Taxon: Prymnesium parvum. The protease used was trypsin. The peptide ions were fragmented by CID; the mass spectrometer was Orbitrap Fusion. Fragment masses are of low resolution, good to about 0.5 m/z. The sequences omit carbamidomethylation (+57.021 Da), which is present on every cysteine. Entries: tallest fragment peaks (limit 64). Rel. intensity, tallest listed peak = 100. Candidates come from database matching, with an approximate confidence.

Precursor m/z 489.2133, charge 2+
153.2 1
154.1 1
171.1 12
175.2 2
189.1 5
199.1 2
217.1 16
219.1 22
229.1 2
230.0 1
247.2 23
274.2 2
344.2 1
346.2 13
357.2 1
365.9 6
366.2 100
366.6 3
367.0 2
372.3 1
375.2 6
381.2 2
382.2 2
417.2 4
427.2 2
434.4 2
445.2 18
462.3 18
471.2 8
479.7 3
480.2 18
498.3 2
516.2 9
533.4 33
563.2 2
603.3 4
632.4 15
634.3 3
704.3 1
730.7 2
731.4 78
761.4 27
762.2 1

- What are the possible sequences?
  1. DMPAEETGK: high, 95%

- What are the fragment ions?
  a2 219.1
b2 247.2
y7++ 366.2
y4-NH3 417.2
parent-H2O++ 480.2
a5 516.2
y6 634.3
y7 731.4

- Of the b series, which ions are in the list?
  b2.

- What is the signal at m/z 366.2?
  m/z 366.2 is y7++: the last 7 residues (PAEETGK), charge 2+.

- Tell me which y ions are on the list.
  y6 and y7.

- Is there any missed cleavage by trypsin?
  The peptide contains none.